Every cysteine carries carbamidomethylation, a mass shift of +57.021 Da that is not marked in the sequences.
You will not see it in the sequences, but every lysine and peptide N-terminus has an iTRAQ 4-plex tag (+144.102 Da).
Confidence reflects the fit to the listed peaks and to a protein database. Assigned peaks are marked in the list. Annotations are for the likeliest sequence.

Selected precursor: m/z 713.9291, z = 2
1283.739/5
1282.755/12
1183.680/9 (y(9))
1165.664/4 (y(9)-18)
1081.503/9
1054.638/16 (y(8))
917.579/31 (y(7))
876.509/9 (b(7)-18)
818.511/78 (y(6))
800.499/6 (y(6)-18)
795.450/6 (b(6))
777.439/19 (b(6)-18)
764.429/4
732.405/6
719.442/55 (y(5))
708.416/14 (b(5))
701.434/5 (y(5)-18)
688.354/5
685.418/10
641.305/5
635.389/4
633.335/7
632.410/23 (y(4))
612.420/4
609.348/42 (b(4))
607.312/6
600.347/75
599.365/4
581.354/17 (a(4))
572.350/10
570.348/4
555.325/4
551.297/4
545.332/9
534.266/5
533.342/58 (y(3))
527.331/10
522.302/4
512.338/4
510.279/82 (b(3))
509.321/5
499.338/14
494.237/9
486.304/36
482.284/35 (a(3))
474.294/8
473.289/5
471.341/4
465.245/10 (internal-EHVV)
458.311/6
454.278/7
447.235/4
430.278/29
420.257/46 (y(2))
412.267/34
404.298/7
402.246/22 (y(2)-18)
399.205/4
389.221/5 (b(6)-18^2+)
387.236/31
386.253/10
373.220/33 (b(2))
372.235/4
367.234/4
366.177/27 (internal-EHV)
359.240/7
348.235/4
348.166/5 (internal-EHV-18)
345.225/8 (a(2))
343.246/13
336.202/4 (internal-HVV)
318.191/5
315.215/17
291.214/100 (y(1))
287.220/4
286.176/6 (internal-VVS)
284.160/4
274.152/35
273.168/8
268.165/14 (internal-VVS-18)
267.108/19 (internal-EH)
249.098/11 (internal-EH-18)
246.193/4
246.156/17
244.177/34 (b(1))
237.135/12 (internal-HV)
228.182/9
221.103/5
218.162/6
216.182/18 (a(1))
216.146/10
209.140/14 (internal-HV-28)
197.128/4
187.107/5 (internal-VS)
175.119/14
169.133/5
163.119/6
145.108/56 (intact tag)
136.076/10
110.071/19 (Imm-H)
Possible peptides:
#1 VEHVVSVLEK, probability 0.99
Calculated monoisotopic mass: 1425.8435 Da
Precursor mass error: +0.1 ppm
Intensity explained: 61%
Bonds covered: 9 of 9
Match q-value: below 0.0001
Protein: UDP-glucose:glycoprotein glucosyltransferase 1 (Uggt1, Q6P5E4)
Position in protein: 586-595
Species: Mus musculus
Measured neutral mass: 1425.844 Da

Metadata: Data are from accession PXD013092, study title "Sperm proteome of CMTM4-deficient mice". The sample originates from Mus musculus. Sample conditions: material: sperm; itraq mix: Cmtm4 knockout and wild type. Protein digestion was performed with trypsin. Mass spectrometer used: Q Exactive.